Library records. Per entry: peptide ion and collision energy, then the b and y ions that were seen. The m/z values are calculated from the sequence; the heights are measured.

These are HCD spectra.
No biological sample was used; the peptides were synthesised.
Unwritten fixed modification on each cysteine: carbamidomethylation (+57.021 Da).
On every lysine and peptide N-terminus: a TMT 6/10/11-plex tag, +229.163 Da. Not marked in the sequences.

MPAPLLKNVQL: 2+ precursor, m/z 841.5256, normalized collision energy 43
'260.160' '30' (y(2)); '361.211' '999' (b(1)); '458.263' '160' (b(2)); '472.311' '60' (y(6)^2+); '529.301' '280' (b(3)); '605.393' '60' (b(7)^2+); '626.353' '20' (b(4)); '662.415' '110' (b(8)^2+);
'711.949' '20' (b(9)^2+); '739.437' '140' (b(5)); '830.530' '140' (y(5)); '852.521' '50' (b(6)); '943.614' '80' (y(6)); '1056.698' '20' (y(7)); '1153.751' '120' (y(8)); '1209.779' '10' (b(7));
'1224.788' '20' (y(9)); '1321.840' '70' (y(10))

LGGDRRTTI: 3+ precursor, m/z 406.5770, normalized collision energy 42
'132.102' '370' (y(1)); '233.150' '130' (y(2)); '245.653' '40' (y(4)^2+); '323.703' '290' (y(5)^2+); '334.197' '40' (y(3)); '343.254' '999' (b(1)); '364.716' '290' (b(5)^2+); '400.276' '689' (b(2));
'438.238' '320' (y(8)^2+); '442.767' '70' (b(6)^2+); '457.297' '440' (b(3)); '490.298' '110' (y(4)); '493.291' '30' (b(7)^2+); '543.815' '20' (b(8)^2+); '572.324' '809' (b(4))

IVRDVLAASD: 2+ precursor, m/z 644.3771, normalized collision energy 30
'134.045' '60' (y(1)); '221.077' '440' (y(2)); '292.114' '90' (y(3)); '343.254' '120' (b(1)); '363.151' '40' (y(4)); '406.763' '90' (b(5)^2+); '442.323' '20' (b(2)); '463.305' '250' (b(6)^2+);
'498.824' '529' (b(7)^2+); '534.342' '999' (b(8)^2+); '575.304' '40' (y(6)); '577.858' '939' (b(9)^2+); '713.451' '90' (b(4)); '812.519' '30' (b(5)); '925.603' '90' (b(6)); '945.500' '100' (y(9));
'996.640' '120' (b(7)); '1067.677' '130' (b(8))

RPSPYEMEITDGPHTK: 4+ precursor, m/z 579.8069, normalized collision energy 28
'307.695' '154' (y(3)^2+); '376.276' '77' (y(1)); '384.732' '999' (y(5)^2+); '477.323' '230' (y(2)); '610.303' '154' (b(8)^2+); '613.968' '77' (b(14)^3+); '666.845' '77' (b(9)^2+); '774.882' '922' (b(11)^2+);
'803.393' '154' (b(12)^2+)